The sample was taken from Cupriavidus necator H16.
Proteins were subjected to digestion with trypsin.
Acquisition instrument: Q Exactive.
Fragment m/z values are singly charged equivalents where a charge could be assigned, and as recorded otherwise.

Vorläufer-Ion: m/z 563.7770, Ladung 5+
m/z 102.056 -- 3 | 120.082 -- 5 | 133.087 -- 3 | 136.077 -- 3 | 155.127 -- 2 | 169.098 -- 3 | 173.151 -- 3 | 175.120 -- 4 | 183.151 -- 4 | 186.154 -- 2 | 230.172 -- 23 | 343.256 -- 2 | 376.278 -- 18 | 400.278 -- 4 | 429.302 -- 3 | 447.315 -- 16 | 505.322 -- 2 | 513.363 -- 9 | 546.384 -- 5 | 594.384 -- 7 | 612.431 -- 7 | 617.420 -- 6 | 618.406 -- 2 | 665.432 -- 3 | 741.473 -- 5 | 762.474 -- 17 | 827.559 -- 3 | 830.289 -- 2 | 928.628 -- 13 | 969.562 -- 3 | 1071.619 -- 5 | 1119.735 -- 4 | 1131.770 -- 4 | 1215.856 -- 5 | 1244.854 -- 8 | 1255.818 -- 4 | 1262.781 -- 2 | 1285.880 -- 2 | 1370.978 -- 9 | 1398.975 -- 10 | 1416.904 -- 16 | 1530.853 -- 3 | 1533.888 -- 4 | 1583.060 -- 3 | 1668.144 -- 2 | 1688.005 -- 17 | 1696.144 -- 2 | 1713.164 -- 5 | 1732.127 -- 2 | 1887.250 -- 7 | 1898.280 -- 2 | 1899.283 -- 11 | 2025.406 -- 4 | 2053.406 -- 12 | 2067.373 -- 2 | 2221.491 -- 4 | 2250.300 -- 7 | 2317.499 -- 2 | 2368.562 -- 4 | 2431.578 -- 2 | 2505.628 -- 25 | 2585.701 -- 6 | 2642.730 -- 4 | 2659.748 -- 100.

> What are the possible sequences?
#1 [TMT6plex]-IK[TMT6plex]LDK[TMT6plex]IPSLK[TMT6plex]PAFAK[TMT6plex] (high)

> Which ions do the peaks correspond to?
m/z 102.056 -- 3 unassigned | 120.082 -- 5 imm(F) | 133.087 -- 3 unassigned | 136.077 -- 3 unassigned | 155.127 -- 2 unassigned | 169.098 -- 3 unassigned | 173.151 -- 3 unassigned | 175.120 -- 4 unassigned | 183.151 -- 4 unassigned | 186.154 -- 2 unassigned | 230.172 -- 23 intact tag | 343.256 -- 2 b1 | 376.278 -- 18 y1 | 400.278 -- 4 unassigned | 429.302 -- 3 b5^3+ | 447.315 -- 16 y2 | 505.322 -- 2 unassigned | 513.363 -- 9 unassigned | 546.384 -- 5 unassigned | 594.384 -- 7 y3 | 612.431 -- 7 unassigned | 617.420 -- 6 unassigned | 618.406 -- 2 unassigned | 665.432 -- 3 unassigned | 741.473 -- 5 unassigned | 762.474 -- 17 y5 | 827.559 -- 3 unassigned | 830.289 -- 2 unassigned | 928.628 -- 13 b4 | 969.562 -- 3 unassigned | 1071.619 -- 5 unassigned | 1119.735 -- 4 y6 | 1131.770 -- 4 unassigned | 1215.856 -- 5 unassigned | 1244.854 -- 8 unassigned | 1255.818 -- 4 unassigned | 1262.781 -- 2 unassigned | 1285.880 -- 2 b5 | 1370.978 -- 9 a6 | 1398.975 -- 10 b6 | 1416.904 -- 16 y9 | 1530.853 -- 3 unassigned | 1533.888 -- 4 unassigned | 1583.060 -- 3 b8 | 1668.144 -- 2 a9 | 1688.005 -- 17 unassigned | 1696.144 -- 2 b9 | 1713.164 -- 5 unassigned | 1732.127 -- 2 unassigned | 1887.250 -- 7 y11 | 1898.280 -- 2 unassigned | 1899.283 -- 11 unassigned | 2025.406 -- 4 a10 | 2053.406 -- 12 b10 | 2067.373 -- 2 unassigned | 2221.491 -- 4 b12 | 2250.300 -- 7 unassigned | 2317.499 -- 2 unassigned | 2368.562 -- 4 b13 | 2431.578 -- 2 unassigned | 2505.628 -- 25 unassigned | 2585.701 -- 6 unassigned | 2642.730 -- 4 unassigned | 2659.748 -- 100 unassigned.

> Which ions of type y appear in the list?
y1, y2, y3, y5, y6, y9 and y11.

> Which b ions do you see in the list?
b1, b4, b5, b6, b8, b9, b10, b12 and b13.